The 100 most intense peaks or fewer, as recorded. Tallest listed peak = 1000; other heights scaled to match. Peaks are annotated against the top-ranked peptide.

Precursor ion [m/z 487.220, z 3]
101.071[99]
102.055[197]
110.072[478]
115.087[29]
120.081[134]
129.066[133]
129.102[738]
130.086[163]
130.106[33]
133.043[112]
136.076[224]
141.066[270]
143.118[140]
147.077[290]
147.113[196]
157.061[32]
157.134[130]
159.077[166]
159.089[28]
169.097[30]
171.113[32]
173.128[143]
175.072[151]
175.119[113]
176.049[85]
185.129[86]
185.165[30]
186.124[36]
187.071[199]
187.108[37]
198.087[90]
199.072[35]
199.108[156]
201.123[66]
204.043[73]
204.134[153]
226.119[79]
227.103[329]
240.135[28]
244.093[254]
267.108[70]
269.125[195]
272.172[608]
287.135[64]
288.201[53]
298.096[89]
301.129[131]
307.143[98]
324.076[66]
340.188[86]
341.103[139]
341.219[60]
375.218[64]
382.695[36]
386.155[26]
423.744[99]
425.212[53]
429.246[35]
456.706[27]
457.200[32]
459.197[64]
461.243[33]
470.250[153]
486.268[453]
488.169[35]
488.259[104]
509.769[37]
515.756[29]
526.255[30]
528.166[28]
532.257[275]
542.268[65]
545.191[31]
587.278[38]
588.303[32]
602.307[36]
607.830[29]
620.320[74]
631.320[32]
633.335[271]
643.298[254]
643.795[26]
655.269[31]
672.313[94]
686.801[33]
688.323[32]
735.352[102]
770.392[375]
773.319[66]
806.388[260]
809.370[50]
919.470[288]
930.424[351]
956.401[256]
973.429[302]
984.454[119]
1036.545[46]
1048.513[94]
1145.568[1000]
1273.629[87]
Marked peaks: 101.071 -> immonium Q | 110.072 -> immonium H | 129.102 -> y1-H2O | 130.086 -> y1-NH3 | 130.106 -> y1-H2O M+1 | 133.043 -> immonium C(cam) | 147.077 -> a2 | 147.113 -> y1 | 157.061 -> b2-H2O | 175.072 -> b2 | 244.093 -> b3-H2O | 307.143 -> y2 | 532.257 -> y4 | 542.268 -> y9²⁺ | 631.320 -> y5 | 643.298 -> y11²⁺ | 643.795 -> y11²⁺ M+1 | 984.454 -> y8
Best match: SSSDVTDHVPQC[+57.0215]K
Estimated confidence: 0.99
Modifications: carbamidomethylation on C12
Formula: C58H94N18O24S
Matched intensity: 25%
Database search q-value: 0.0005
Species: Nematostella vectensis
Precursor neutral mass: 1458.638 Da
Order taken from the database: S3-D4, T6-H8, P10-Q11

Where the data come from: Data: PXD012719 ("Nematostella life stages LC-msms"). organism=Nematostella vectensis. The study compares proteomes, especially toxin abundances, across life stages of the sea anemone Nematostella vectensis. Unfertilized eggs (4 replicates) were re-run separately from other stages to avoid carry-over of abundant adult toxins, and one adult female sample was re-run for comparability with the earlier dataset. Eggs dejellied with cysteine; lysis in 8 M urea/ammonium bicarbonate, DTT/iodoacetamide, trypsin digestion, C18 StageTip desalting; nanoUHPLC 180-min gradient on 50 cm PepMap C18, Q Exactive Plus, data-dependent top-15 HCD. The proteins were cleaved with trypsin. The peak lists were processed by MaxQuant, which moves fragments of known charge to their 1+ m/z.